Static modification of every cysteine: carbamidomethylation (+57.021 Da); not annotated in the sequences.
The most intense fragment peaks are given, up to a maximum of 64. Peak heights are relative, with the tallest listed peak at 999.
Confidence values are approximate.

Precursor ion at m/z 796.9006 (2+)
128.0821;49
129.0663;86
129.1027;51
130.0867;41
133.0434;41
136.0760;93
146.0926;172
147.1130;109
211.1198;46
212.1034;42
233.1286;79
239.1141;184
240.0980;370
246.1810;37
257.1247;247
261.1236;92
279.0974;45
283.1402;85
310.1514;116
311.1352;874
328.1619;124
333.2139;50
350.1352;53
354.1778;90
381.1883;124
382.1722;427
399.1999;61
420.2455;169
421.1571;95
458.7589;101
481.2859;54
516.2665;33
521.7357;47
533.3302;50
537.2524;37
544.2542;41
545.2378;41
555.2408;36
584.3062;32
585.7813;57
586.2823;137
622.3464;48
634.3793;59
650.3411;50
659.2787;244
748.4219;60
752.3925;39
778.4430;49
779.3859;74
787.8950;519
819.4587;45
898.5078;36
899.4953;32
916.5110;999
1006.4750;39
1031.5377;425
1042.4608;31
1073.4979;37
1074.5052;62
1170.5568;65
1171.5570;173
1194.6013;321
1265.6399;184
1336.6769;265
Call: QQAAYDPANTISSVK
Certainty: 99%
Elemental formula: C68H109N19O25
Calculated mass: 1591.7842 Da
Error: +1.5 ppm
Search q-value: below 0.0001
Protein: Chaperone protein HscA (hscA, Q7N228)
Protein's organism: Photorhabdus laumondii
Fragment matches: 129.1027 -> y1-H2O+, 130.0867 -> y1-NH3+, 136.0760 -> immonium Y, 147.1130 -> y1+, 239.1141 -> b2-H2O+, 240.0980 -> b2-NH3+, 246.1810 -> y2+, 257.1247 -> b2+, 279.0974 -> YD internal, 283.1402 -> PAN internal, 310.1514 -> b3-H2O+, 311.1352 -> b3-NH3+, 328.1619 -> b3+, 333.2139 -> y3+, 350.1352 -> AYD internal, 381.1883 -> b4-H2O+, 382.1722 -> b4-NH3+, 399.1999 -> b4+, 420.2455 -> y4+, 458.7589 -> y9++, 533.3302 -> y5+, 544.2542 -> b5-H2O+, 545.2378 -> b5-NH3+, 584.3062 -> PANTIS internal, 634.3793 -> y6+, 659.2787 -> b6-H2O+, 748.4219 -> y7+, 787.8950 -> precursor-H2O++, 819.4587 -> y8+, 898.5078 -> y9-H2O+, 916.5110 -> y9+, 1031.5377 -> y10+, 1042.4608 -> b10-H2O+, 1194.6013 -> y11+, 1265.6399 -> y12+, 1336.6769 -> y13+

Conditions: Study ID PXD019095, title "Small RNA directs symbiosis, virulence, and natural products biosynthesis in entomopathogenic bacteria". The sample was obtained from Photorhabdus laumondii. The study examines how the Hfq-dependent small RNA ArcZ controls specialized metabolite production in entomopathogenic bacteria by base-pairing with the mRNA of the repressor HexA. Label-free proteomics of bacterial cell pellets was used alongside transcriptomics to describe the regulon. The protease used was trypsin. Instrument of acquisition: Q Exactive.